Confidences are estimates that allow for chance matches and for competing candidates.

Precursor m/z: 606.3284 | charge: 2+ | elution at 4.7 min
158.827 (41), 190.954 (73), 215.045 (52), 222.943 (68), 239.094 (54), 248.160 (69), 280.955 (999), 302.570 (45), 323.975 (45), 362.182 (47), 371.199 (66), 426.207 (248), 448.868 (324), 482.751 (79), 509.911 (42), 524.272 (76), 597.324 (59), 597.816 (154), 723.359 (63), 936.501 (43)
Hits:
- RVDSQHQLTK: 90%
Mods: none | Chemical formula: C50H86N18O17 | Monoisotopic mass: 1210.6418 Da | Mass error: +0.3 ppm | Share of listed intensity explained: 33% | Cleavages seen: 4 of 9 | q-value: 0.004 | Source protein: Fructose-1,6-bisphosphatase (glpX, Q0RCQ6) | Position in protein: 316-325 | Species: Frankia alni | Measured neutral mass: 1210.642 Da | Stretches of unproven order: R1-D3, S4-H6, T9-K10
Peak identities: y2 at 248.160, b6^2 at 362.182, b3 at 371.199, b7^2 at 426.207, b8^2 at 482.751, b9-H2O^2 at 524.272, p-H2O^2 at 597.324, p-NH3^2 at 597.816, b6 at 723.359

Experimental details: Derived from Frankia alni. Sample conditions: strain: ACN14a. Enzyme: trypsin. Data were collected on Q Exactive HF.